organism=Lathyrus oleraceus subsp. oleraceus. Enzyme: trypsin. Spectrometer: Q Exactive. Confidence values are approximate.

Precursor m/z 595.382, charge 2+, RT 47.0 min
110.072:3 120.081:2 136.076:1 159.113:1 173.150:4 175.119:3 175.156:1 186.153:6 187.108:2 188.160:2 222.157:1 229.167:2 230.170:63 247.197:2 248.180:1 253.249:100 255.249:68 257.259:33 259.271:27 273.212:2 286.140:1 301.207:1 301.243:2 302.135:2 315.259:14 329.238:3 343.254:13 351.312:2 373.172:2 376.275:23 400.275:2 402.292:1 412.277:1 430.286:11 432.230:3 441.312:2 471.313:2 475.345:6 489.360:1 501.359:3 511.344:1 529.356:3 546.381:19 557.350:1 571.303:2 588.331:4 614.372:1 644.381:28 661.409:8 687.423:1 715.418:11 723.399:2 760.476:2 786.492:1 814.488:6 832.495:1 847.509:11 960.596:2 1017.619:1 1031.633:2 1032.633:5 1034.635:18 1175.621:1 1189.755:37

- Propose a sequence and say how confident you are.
  1) (tmt)-ISVDAVK(tmt): 99%

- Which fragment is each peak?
  cleaved tag at 230.170, internal VDA at 286.140, internal SVD at 302.135, a1 at 315.259, b1 at 343.254, internal SVDA at 373.172, y1 at 376.275, a2 at 402.292, b2-H2O at 412.277, b2 at 430.286, y2 at 475.345, a3 at 501.359, b3-H2O at 511.344, b3 at 529.356, y3 at 546.381, b4 at 644.381, y4 at 661.409, a5 at 687.423, b5 at 715.418, y5 at 760.476, a6 at 786.492, b6 at 814.488, y6 at 847.509, parent at 1189.755